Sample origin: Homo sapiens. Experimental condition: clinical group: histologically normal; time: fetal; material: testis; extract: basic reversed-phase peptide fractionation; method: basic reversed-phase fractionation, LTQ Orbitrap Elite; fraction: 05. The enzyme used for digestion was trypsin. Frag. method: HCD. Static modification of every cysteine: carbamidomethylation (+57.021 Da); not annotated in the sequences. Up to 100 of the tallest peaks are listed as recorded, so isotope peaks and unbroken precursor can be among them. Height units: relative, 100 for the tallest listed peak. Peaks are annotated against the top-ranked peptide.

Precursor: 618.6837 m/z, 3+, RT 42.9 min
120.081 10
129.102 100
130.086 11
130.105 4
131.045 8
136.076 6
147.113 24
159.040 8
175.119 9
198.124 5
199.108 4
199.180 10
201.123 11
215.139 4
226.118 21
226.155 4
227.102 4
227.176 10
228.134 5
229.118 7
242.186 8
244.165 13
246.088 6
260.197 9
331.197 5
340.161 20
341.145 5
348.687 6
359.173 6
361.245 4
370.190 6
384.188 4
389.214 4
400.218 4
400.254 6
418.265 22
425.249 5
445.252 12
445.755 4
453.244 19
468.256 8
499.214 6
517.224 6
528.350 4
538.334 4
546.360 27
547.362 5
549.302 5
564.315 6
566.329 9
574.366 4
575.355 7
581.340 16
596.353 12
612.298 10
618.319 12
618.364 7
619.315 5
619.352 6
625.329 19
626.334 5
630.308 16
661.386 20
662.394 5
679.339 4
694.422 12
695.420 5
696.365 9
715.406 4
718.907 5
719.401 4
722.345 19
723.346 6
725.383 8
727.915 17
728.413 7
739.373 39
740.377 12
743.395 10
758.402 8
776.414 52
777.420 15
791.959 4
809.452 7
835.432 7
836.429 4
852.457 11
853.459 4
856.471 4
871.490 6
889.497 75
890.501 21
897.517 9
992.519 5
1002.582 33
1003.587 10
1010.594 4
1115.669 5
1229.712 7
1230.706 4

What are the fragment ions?
* 129.10 = y1-18
* 130.09 = y1-17
* 130.11 = y1-18 isotope
* 131.05 = a1
* 147.11 = y1
* 159.04 = b1
* 198.12 = internal PQ-28
* 199.18 = internal LL-28
* 201.12 = y4-17^2
* 215.14 = internal TI
* 226.12 = internal PQ
* 226.16 = internal KP
* 227.18 = internal LL
* 228.13 = internal NL
* 229.12 = internal ID
* 242.19 = y2-18
* 260.20 = y2
* 331.20 = y6^2
* 340.16 = internal PQN
* 361.25 = y3
* 370.19 = b6^2
* 400.22 = b3
* 400.25 = y4-18
* 418.27 = y4
* 445.25 = y8^2
* 445.76 = y8^2 isotope
* 453.24 = internal PQNL
* 468.26 = internal KPQN
* 528.35 = y5-18
* 546.36 = y5
* 547.36 = y5 isotope
* 566.33 = internal PQNLL
* 625.33 = b5
* 626.33 = b5 isotope
* 661.39 = y6
* 662.39 = y6 isotope
* 718.91 = y13-18^2
* 722.35 = b6-17
* 723.35 = b6-17 isotope
* 727.92 = y13^2
* 728.41 = y13^2 isotope
* 739.37 = b6
* 740.38 = b6 isotope
* 758.40 = y7-18
* 776.41 = y7
* 777.42 = y7 isotope
* 791.96 = y14^2
* 835.43 = b7-17
* 836.43 = b7-17 isotope
* 852.46 = b7
* 853.46 = b7 isotope
* 871.49 = y8-18
* 889.50 = y8
* 890.50 = y8 isotope
* 1002.58 = y9
* 1003.59 = y9 isotope
* 1115.67 = y10
* 1229.71 = y11
* 1230.71 = y11 isotope

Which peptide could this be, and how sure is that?
[Carbamyl]-DLKPQNLLIDDKGTIK 99%

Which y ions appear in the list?
y1, y2, y3, y4, y5, y6, y7, y8, y9, y10, y11, y13 and y14.

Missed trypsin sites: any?
The enzyme failed to cut after K12, giving a count of 1.

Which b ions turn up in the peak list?
b1, b3, b5, b6 and b7.

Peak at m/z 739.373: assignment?
m/z: 739.373 | Ion: b6 | Description: the first 6 residues (DLKPQN), charge 1+